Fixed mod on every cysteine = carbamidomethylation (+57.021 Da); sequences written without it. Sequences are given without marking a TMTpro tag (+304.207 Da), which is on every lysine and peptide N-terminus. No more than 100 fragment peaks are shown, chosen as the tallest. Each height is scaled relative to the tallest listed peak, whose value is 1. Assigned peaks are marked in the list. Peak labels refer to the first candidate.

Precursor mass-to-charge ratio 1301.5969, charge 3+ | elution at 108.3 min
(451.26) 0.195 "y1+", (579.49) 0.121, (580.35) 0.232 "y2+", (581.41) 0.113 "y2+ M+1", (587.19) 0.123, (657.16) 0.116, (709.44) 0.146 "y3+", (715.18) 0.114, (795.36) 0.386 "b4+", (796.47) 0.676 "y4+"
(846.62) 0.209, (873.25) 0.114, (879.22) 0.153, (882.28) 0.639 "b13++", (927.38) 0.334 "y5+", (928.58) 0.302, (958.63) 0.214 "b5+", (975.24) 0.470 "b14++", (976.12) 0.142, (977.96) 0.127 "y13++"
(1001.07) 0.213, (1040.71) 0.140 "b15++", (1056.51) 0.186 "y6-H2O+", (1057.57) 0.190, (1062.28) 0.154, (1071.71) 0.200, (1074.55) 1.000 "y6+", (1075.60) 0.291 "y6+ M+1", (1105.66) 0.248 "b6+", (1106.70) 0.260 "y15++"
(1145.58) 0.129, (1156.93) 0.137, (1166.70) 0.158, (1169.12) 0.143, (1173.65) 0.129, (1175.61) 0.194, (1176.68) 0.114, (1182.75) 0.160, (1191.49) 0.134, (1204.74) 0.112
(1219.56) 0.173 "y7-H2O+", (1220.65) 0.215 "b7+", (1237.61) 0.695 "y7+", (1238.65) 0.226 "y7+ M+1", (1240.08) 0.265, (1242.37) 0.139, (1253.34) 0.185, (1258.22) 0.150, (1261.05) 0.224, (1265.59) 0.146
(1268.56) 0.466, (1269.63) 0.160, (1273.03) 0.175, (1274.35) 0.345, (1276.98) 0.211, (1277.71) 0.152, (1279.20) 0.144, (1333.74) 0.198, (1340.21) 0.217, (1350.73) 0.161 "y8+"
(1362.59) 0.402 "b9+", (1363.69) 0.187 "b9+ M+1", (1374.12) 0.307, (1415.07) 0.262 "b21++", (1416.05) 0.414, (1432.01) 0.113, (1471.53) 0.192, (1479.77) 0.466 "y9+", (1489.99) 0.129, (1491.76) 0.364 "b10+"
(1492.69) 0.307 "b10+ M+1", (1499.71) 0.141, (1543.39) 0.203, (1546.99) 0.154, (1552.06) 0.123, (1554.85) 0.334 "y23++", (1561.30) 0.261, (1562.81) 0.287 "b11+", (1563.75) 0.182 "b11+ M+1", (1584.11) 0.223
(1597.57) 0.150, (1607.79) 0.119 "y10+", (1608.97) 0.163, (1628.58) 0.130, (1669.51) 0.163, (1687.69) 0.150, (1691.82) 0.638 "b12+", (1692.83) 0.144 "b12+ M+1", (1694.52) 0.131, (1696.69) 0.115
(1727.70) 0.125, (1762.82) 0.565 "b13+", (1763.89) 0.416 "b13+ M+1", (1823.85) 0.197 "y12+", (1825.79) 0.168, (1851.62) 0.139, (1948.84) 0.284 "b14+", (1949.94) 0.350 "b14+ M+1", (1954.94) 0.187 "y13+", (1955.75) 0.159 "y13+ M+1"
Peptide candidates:
1) AQQYYFDAAEAEAWMSEQELYM(+15.99)MSEEK [very likely]
2) AQQYYFDAAEAEAWMSEQELYMM(+15.99)SEEK [long shot]
Modifications: oxidation on M22
Monoisotopic mass: 3901.7658 Da
Share of listed intensity explained: 55%
Bond coverage: 21 of 26
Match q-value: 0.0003
From protein: Spectrin beta chain, non-erythrocytic 1 (SPTBN1, Q01082)
Neutral mass: 3901.769 Da
Order not shown by the fragments: A1-Y4, S16-E17

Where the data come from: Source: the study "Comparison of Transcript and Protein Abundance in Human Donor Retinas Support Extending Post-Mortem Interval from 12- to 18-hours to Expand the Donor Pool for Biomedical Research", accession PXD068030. The sample was obtained from Homo sapiens. The sample: material: retina (macular punch inferior to fovea); mixed in multiplex: post-mortem interval 12 h and 18 h, 7 donors; fraction: high pH fraction 23% acetonitrile. The sample was digested using trypsin. Fragmentation was carried out by CID, with Orbitrap Eclipse as the instrument. Fragment tolerance: 0.5 m/z.